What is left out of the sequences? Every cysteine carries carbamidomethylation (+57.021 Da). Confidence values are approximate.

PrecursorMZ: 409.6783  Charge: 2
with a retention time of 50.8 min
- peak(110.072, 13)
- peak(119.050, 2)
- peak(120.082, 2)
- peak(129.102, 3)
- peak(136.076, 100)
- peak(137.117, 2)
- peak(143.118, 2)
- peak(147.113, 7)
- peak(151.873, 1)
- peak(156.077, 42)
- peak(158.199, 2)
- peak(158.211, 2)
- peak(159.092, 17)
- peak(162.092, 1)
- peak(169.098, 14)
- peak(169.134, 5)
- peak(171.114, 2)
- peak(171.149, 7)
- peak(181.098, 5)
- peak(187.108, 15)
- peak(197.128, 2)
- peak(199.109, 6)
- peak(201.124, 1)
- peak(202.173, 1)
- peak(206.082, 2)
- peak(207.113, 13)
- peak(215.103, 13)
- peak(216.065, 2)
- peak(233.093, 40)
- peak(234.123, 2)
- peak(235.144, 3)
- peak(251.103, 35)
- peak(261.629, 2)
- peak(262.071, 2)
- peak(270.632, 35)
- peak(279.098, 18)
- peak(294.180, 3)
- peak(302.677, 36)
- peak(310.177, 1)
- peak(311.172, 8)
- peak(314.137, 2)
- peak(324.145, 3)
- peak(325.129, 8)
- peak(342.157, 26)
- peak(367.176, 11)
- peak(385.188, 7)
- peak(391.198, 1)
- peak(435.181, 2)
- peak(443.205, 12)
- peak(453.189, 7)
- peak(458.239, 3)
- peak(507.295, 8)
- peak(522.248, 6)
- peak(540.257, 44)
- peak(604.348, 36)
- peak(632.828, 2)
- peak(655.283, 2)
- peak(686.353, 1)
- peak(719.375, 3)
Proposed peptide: YN[Deamidated]PTWH
Confidence: 99%
PTMs: deamidation on N2; Precursor mass error: +3.1 ppm; Bonds covered: 5 of 5; Measured neutral mass: 817.342 Da; Order not shown by the fragments: none
Fragment matches: y1 at 156.077, y2 at 342.157, y3 at 443.205, y4 at 540.257, y4^2+ at 270.632, y5 at 655.283, b2 at 279.098, y2-H2O at 324.145, y4-H2O at 522.248, y4-H2O^2+ at 261.629, b2-NH3 at 262.071, a2 at 251.103, internal PT-CO at 171.114, internal PT-H2O at 181.098, internal PT at 199.109, internal N[Deamidated]PT at 314.137, internal PTW-H2O at 367.176, internal PTW at 385.188, imm H at 110.072, imm Y at 136.076, imm W at 159.092

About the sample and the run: The biological material was derived from Homo sapiens. Fragmentation: HCD.